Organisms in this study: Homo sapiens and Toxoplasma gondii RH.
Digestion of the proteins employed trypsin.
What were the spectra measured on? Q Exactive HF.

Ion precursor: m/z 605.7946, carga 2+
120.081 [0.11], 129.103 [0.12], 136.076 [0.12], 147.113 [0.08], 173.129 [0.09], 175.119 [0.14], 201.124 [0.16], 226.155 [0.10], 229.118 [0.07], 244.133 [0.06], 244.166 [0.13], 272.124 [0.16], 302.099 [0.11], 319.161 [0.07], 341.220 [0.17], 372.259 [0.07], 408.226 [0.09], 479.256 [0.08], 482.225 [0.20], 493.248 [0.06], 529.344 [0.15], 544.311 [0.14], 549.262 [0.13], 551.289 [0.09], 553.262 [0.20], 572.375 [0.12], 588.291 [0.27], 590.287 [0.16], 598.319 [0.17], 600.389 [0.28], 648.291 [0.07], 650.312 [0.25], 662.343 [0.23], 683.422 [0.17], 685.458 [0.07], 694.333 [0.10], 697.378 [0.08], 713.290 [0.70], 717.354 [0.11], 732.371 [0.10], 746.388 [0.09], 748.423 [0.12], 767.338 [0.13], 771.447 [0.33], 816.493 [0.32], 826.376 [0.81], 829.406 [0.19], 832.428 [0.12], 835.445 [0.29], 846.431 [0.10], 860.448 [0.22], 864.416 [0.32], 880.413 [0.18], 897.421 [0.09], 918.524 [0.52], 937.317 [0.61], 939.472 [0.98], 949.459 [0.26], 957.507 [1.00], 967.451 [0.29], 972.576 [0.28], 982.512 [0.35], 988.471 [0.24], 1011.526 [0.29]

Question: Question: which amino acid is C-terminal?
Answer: K, that is, lysine.

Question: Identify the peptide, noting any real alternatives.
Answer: DGVLIC[Carbamidomethyl]AYGDK - very strong

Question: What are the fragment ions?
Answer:
826.376	y_7
713.290	y_6
553.262	y_5
482.225	y_4
272.124	b_3
136.076	immonium Y
129.103	y_1-H2O
147.113	y_1
319.161	y_3
244.133	a_3

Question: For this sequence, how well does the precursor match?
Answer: From the calculated m/z, 605.7923, an error of +3.9 ppm follows.

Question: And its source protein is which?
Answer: SAG-related sequence SRS36D (TGVEG_292280, V5BF07, Toxoplasma gondii), residues 201 to 211 (other genes whose proteins hold it: 2).

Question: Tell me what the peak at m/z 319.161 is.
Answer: Identity of m/z 319.161: y_3 - the last 3 residues (GDK), charge 1+.